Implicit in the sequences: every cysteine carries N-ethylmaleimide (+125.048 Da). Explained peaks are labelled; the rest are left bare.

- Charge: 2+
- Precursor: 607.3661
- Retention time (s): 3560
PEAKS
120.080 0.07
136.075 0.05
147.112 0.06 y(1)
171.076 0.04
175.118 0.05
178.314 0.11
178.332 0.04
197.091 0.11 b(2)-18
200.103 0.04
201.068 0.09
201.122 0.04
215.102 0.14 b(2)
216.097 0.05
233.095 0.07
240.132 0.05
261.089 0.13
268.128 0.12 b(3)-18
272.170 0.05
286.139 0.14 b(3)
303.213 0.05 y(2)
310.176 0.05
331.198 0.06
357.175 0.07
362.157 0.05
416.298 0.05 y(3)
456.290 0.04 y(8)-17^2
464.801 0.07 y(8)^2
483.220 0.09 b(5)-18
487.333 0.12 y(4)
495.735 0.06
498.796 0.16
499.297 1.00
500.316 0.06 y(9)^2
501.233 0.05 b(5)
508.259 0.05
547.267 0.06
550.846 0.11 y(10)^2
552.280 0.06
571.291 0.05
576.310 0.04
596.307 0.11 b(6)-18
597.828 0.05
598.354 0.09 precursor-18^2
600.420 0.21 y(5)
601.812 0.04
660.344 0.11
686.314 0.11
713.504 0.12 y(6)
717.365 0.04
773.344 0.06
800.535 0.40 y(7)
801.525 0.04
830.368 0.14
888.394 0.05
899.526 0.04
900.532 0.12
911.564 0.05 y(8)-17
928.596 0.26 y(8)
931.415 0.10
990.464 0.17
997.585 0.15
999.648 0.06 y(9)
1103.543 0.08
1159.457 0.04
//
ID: [Acetyl]-ATAQSILALRK (confidence 0.99)
Mods: acetylation on the N-terminus | Elemental formula: C53H96N16O16 | Calculated monoisotopic mass: 1212.7190 Da | Matched intensity: 39% | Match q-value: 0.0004 | Order not shown by the fragments: none

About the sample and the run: Species in the dataset: Yarrowia lipolytica and Rhodotorula toruloides. Conditions of this sample: strain: IFO0880; material: cells; method: label-free data-dependent acquisition, Orbitrap Fusion Lumos. The proteins underwent trypsin digestion. Method used for fragmentation: HCD.